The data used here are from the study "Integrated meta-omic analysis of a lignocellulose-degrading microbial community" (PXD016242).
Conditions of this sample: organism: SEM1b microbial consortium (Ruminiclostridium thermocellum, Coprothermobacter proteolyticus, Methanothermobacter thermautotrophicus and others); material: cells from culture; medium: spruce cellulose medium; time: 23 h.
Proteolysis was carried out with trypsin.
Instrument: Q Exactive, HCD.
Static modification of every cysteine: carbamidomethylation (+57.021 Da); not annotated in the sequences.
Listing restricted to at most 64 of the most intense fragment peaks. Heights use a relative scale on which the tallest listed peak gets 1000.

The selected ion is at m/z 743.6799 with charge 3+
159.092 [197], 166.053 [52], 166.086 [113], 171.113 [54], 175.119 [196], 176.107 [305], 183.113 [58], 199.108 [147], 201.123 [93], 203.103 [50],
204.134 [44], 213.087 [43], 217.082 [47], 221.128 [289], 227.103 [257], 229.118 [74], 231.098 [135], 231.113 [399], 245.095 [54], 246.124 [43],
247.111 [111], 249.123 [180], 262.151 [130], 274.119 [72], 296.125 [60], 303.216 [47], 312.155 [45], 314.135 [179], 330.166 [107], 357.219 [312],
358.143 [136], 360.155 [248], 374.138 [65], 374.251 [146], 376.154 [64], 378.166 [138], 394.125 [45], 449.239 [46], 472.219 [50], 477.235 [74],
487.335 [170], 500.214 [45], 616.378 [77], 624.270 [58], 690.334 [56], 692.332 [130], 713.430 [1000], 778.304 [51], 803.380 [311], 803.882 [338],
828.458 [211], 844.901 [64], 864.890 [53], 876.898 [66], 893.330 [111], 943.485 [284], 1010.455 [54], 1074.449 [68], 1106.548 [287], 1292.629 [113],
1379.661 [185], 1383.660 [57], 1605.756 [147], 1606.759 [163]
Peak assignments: 175.119 [y1 +R], 303.216 [y2 +K], 374.251 [y3 +A], 487.335 [y4 +I], 616.378 [y5 +E], 713.430 [y6 +P], 357.219 [y6²⁺], 828.458 [y7 +D], 943.485 [y8 +D], 1106.548 [y9 +Y], 1292.629 [y10 +W], 1379.661 [y11 +S], 690.334 [y11²⁺], 1605.756 [y13 +PE], 803.380 [y13²⁺], 876.898 [y14²⁺ +M[+15.9949]], 249.123 [b2 +FT], 378.166 [b3 +E], 477.235 [b4 +V], 624.270 [b5 +M[+15.9949]], 844.901 [y14-CH4SO²⁺], 231.113 [b2-H2O], 360.155 [b3-H2O], 221.128 [a2], 449.239 [a4], 199.108 [int(PE-CO)], 201.123 [int(EV-CO)], 203.103 [int(TE-CO)], 213.087 [int(DP)], 217.082 [int(ES)], 227.103 [int(PE)], 229.118 [int(EV)], 231.098 [int(TE)], 245.095 [int(M[+15.9949]P)], 246.124 [int(SW-CO)], 247.111 [int(VM[+15.9949])], 274.119 [int(SW)], 296.125 [int(PES-H2O)], 312.155 [int(TEV-H2O)], 314.135 [int(PES)], 330.166 [int(TEV)], 358.143 [int(EVM[+15.9949]-H2O)], 374.138 [int(M[+15.9949]PE)], 376.154 [int(EVM[+15.9949])], 394.125 [int(YDD)], 500.214 [int(PESW)], 778.304 [int(PESWYD)], 159.092 [Imm-W], 803.882 [y13²⁺ iso1], 1606.759 [y13 iso1]
Leading candidate: FTEVM[+15.9949]PESWYDDPEIAKR
Est. probability: 99%
Molecular formula: C100H145N23O33S | Precursor error: +3.7 ppm | Matched intensity: 86% | Backbone bonds with an ion: 15 of 17 | Source protein: Coenzyme F420 hydrogenase subunit alpha (frhA, P19496) | Residues: 227-244 | Precursor neutral mass: 2228.018 Da | Residues the ladder does not order: F1-T2, P6-E7